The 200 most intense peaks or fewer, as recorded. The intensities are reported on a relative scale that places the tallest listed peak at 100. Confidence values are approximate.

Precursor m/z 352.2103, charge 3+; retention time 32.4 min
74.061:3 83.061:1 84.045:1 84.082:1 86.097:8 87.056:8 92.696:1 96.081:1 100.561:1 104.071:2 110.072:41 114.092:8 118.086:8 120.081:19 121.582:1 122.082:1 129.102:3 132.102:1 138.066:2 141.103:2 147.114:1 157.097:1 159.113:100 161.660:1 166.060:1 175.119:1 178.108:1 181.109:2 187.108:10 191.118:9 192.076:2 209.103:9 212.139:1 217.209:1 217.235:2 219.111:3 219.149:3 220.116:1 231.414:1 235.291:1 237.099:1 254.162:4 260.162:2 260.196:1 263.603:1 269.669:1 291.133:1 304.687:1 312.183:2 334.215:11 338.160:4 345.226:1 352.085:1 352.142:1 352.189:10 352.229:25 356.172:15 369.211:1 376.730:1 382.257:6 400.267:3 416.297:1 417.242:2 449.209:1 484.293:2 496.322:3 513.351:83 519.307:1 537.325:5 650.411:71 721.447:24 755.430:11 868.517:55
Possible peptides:
1) SVFAHPRKL (confident, 99%)
Formula: C49H79N15O11
Bond coverage: 8 of 8
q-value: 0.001
Precursor neutral mass: 1053.609 Da
Peak labels:
84.082 → immonium K-NH3
86.097 → immonium L/I
110.072 → immonium H
114.092 → y_1-H2O
120.081 → immonium F
132.102 → y_1
159.113 → a_2
181.109 → int. AH-CO
187.108 → b_2
191.118 → int. FA-CO
209.103 → int. AH
219.111 → int. FA
220.116 → int. FA isotope
254.162 → int. PR
260.196 → y_2
356.172 → int. FAH
382.257 → int. PRK
416.297 → y_3
484.293 → y_8(2+)
496.322 → y_4-NH3
513.351 → y_4
650.411 → y_5
721.447 → y_6
868.517 → y_7

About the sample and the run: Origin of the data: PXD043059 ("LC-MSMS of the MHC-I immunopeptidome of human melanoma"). Source organism: Homo sapiens. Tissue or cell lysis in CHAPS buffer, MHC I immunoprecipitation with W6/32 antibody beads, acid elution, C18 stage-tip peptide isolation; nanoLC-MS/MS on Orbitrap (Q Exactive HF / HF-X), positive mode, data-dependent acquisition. Sample conditions: extract: MHC class I immunoprecipitated peptides. The experiment did not involve protease digestion of the sample.